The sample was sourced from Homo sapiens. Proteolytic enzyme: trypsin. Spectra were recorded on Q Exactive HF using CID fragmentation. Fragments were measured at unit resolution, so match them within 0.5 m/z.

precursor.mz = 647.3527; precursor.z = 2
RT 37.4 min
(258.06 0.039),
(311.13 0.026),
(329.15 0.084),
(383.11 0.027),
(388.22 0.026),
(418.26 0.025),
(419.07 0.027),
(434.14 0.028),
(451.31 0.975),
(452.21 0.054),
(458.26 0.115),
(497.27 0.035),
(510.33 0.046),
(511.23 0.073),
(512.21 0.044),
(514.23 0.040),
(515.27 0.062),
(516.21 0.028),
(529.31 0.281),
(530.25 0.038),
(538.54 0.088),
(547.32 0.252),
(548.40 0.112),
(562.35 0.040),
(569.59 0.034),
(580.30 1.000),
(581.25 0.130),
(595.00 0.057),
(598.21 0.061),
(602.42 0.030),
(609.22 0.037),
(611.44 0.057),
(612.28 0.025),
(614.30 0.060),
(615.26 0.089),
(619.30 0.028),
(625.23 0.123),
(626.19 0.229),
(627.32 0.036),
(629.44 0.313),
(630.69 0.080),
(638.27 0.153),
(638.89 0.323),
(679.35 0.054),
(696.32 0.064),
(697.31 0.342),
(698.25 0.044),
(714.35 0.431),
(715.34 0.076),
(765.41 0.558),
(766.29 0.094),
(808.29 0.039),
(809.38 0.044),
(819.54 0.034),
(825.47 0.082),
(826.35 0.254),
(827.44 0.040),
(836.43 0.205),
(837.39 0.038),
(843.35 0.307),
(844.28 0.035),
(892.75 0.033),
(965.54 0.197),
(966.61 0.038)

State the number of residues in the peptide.
Number of residues: 9.

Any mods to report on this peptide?
Yes, namely a TMTpro tag on K9.

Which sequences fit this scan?
SLQEANAEK[TMTpro]
Estimated confidence: 99%

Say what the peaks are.
y2 at 580.30 | y1 at 451.31 | y4 at 765.41 | b7 at 714.35 | b7-NH3 at 697.31 | b8 at 843.35 | b5 at 529.31 | b8-NH3 at 826.35 | y7^2+ at 547.32 | b6-NH3 at 626.19 | y5 at 836.43 | y6 at 965.54 | prec-H2O^2+ at 638.27 | y2 iso1 at 581.25 | b6-H2O at 625.23 | b4 at 458.26 | y4 iso1 at 766.29 | a6 at 615.26 | b3 at 329.15 | b7 iso1 at 715.34 | b5-H2O at 511.23 | b7-H2O at 696.32 | y1 iso1 at 452.21 | b7-NH3 iso1 at 698.25 | b8-NH3 iso1 at 827.44 | y2-H2O at 562.35 | y5 iso1 at 837.39 | b5 iso1 at 530.25 | y6 iso1 at 966.61 | b6-NH3 iso1 at 627.32 | b8 iso1 at 844.28 | b3-H2O at 311.13

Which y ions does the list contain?
y1, y2, y4, y5, y6 and y7.

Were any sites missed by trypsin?
There are none.